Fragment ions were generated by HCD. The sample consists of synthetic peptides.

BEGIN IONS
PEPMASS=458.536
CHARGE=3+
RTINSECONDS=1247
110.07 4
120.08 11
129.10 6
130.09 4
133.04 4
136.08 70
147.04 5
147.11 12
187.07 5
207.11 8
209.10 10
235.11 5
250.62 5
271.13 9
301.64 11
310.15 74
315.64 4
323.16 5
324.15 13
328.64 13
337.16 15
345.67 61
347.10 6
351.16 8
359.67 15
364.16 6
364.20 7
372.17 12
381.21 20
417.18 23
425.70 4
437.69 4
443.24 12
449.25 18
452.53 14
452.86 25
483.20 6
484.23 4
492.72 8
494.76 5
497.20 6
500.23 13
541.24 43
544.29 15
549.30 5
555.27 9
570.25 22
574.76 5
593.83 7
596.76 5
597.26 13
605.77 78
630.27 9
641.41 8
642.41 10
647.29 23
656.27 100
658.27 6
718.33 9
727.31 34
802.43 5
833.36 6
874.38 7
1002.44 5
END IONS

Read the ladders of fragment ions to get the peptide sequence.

The uncharged mass of the precursor at m/z 458.536 (3+) is 1372.586 Da.

y ladder, read from the C-terminal end, beginning with water plus a proton (19.018):
y1 147.11: +128.09 = K
y3 381.21: +234.10 = perhaps A + Y, or F + S, or H + P (order unknown)
y4 541.24: +160.03 = C(+57.02)
y5 656.27: +115.03 = D
y6 727.31: +71.04 = A
y7 874.38: +147.07 = F
y8 1002.44: +128.06 = Q
Last y -> MH+ (whole peptide): 371.15 = a stretch of undetermined residues

In the b series, reading runs from the N-terminus and begins at a proton (1.007):
b2 235.11: +234.10 = perhaps A + Y, or F + S, or H + P (order unknown)
b3 372.17: +137.06 = H
b4 500.23: +128.06 = Q
b5 647.29: +147.06 = F
b6 718.33: +71.04 = A
b7 833.36: +115.03 = D

Together the steps give <gap 234.10>HQFADC[+57.0215]<gap 234.10>K, with each open stretch written as its mass.

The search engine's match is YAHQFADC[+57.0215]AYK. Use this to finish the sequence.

- YA: calculated 234.100, observed 234.10
- AY: calculated 234.100, observed 234.10
Total: 1372.587 Da calculated, 1372.586 Da from the precursor.

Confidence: high, 99%
What each peak is:
imm H: 110.07
imm F: 120.08
y1-18: 129.10
y1-17: 130.09
imm C(cam): 133.04
imm Y: 136.08
y1: 147.11
internal-AD: 187.07
a2: 207.11
internal-AH: 209.10
b2: 235.11
b4^2: 250.62
y4^2: 271.13
b5-17^2: 315.64
b5^2: 324.15
y5^2: 328.64
internal-AHQ: 337.16
internal-ADC[+57.0215]: 347.10
b6-17^2: 351.16
b6^2: 359.67
y6^2: 364.16
b3: 372.17
y3: 381.21
b7^2: 417.18
y7^2: 437.69
p-18^3: 452.53
p-17^3: 452.86
b4-17: 483.20
internal-AHQF: 484.23
y8-18^2: 492.72
b8^2: 497.20
b4: 500.23
y4: 541.24
y9^2: 570.25
y10-18^2: 596.76
y10-17^2: 597.26
y10^2: 605.77
b5-17: 630.27
b5: 647.29
y5: 656.27
b6: 718.33
y6: 727.31
b7: 833.36
y7: 874.38
y8: 1002.44